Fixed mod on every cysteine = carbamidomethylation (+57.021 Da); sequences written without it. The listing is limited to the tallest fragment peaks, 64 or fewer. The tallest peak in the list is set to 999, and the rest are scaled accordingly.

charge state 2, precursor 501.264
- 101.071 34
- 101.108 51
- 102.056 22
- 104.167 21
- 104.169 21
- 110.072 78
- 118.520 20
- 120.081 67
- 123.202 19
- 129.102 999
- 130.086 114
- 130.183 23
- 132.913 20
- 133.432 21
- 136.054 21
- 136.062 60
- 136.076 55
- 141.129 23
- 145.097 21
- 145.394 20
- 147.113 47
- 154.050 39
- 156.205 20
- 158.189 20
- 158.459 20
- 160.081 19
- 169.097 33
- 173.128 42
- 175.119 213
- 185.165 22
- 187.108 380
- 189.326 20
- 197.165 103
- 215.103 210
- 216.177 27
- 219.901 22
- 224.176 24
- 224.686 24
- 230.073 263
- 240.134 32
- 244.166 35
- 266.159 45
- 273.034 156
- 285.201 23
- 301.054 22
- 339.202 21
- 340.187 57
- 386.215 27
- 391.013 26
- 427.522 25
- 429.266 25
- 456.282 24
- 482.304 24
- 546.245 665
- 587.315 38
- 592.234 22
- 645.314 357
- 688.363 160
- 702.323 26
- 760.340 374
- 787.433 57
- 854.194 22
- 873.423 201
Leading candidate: KLDVPCGGR (confidence 0.99)
Formula: C41H72N14O13S
Explained intensity: 35%
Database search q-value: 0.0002
Source protein: Collagen alpha-2(IV) chain (Col4a2, P08122)
Protein positions: 37-45
Organism: Mus musculus
Ion assignments:
175.119	y1+
546.245	y5+
645.314	y6+
760.340	y7+
873.423	y8+
456.282	b4+
224.176	b2-H2O+
339.202	b3-H2O+
340.187	b3-NH3+
101.108	a1+

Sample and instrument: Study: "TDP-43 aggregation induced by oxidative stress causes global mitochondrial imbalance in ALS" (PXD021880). Organism of origin: Mus musculus. Enzyme used for proteolysis: trypsin. Run on Q Exactive HF. Charge deconvolution was applied to those fragments whose charge was readable.